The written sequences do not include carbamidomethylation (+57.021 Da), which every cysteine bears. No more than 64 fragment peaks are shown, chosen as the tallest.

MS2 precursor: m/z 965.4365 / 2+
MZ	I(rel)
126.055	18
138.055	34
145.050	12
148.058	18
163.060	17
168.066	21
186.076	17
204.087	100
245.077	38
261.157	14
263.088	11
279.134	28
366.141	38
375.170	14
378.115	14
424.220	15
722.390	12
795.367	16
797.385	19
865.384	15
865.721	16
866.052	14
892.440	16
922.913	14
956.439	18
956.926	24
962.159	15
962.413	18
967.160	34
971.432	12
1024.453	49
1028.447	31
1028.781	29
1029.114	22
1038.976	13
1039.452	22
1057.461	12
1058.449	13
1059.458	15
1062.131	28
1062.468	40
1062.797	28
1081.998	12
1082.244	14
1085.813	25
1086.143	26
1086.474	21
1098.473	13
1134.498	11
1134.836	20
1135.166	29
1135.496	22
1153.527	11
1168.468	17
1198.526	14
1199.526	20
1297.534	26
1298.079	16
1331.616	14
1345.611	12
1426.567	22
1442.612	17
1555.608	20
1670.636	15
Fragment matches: 956.926 = prec-NH3++, 1199.526 = y10, 797.385 = y6, 1442.612 = y12, 424.220 = y3, 375.170 = b3, 261.157 = y2, 1098.473 = y9
ID: TCLLNETGDEPFEYKN
Posterior probability: 90%
Modified residues: only the fixed ones
Elemental formula: C83H124N20O31S
Mass error: +6.3 ppm
Intensity explained: 10%
Backbone bonds with an ion: 7 of 15
Protein match: Glutamine synthetase (GLUL, P16580)
Protein positions: 358-373
Species: Gallus gallus
Stretches of unproven order: T1-L3, N5-E6, G8-E10, P11-E13, K15-N16

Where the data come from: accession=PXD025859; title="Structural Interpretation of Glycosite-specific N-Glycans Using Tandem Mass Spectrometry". Recorded for this sample: organism: Mus musculus; material: brain; treatment: sialidase. Proteolysis: trypsin. Recorded with HCD fragmentation (instrument: Orbitrap Fusion Lumos).